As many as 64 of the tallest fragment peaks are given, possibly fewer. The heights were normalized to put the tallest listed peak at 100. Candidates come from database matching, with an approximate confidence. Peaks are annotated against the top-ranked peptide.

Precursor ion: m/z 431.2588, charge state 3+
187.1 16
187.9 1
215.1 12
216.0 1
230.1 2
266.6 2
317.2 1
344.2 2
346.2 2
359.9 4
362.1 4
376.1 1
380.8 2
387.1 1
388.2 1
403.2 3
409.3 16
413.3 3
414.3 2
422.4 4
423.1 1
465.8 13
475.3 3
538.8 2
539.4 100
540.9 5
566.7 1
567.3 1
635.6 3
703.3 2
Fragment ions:
409.3: y5++
465.8: y6++
539.4: y7++
359.9: y7+++
215.1: b2
362.1: b3
475.3: b4
187.1: a2
Best candidate: DVFLGLDK[TMT6plex]R
How sure: 0.99
Molecular formula: C56[13C]4H99N14[15N]O16; Calculated monoisotopic mass: 1290.7499 Da; Explained intensity: 80%; Backbone bonds with an ion: 3 of 8; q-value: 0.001; Observed mass: 1290.755 Da; Residues the ladder does not order: D1-V2, G5-R9

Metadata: Source organism: Escherichia coli. Sample conditions: strain: DH5-alpha; material: cell lysate digest; medium: LB broth. Protease: trypsin. Peptides were fragmented with CID and the spectra were recorded on Orbitrap Fusion. The fragment scans are low resolution (about ±0.5 m/z).